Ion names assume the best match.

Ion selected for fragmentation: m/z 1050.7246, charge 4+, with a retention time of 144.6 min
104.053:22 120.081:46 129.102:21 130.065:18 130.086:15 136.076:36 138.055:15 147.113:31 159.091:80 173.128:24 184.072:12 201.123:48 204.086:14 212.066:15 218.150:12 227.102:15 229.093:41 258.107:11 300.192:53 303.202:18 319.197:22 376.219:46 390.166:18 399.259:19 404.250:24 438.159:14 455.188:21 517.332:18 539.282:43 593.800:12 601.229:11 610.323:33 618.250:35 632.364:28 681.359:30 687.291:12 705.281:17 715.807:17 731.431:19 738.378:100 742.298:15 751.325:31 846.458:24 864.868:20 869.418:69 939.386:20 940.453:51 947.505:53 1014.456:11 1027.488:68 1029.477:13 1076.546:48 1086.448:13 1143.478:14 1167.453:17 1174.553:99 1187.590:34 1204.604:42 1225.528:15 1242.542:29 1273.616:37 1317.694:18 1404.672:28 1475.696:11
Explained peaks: imm. W (159.091), y9+ (947.505), b3+ (300.192), b2+ (201.123), y10+ (1076.546), imm. F (120.081), y11+ (1204.604), imm. Y (136.076), y11-NH3+ (1187.590), y1+ (147.113), y6+ (632.364), a2+ (173.128), y8+ (846.458), y4+ (404.250), imm. M (104.053), y1-H2O+ (129.102), y7+ (731.431), b4+ (399.259), y5+ (517.332), y3+ (303.202), y12+ (1317.694), y1-NH3+ (130.086), y11-H2O++ (593.800)
ID: SLVVFC[Carbamidomethyl]MATYGEGDPTDNAQDFYDWLQETDVDLTGVK
Est. probability: 90%
Mods: carbamidomethylation on C6
Chemical formula: C185H271N43O65S2
Calculated monoisotopic mass: 4198.8664 Da
Mass error: +0.7 ppm
Share of listed intensity explained: 39%
Cleavages seen: 14 of 36
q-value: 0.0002
Protein's organism: Mus musculus
Observed mass: 4198.869 Da
Further peaks fit a co-eluting peptide: NNPEYSSFFGVMGASSAMVFSAMGAAYGTAK, 3+, precursor 1050.80. Ions: y2+ (218.150), b2+ (229.093), y3+ (319.197), y4+ (376.219), b4+ (455.188), y5+ (539.282), y6+ (610.323), b5+ (618.250), y7+ (681.359), b6+ (705.281), y8+ (738.378), y9+ (869.418), b8+ (939.386), y10+ (940.453), y11+ (1027.488), b9+ (1086.448), b10+ (1143.478), y12+ (1174.553), b11+ (1242.542), y13+ (1273.616), y14+ (1404.672), y15+ (1475.696)

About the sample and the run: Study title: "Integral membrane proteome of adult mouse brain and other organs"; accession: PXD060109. The sample originates from Mus musculus. Recorded for this sample: genotype: wild type; material: lung; extract: integral membrane fraction (carbonate-extracted); time: adult. Digestion was done with trypsin.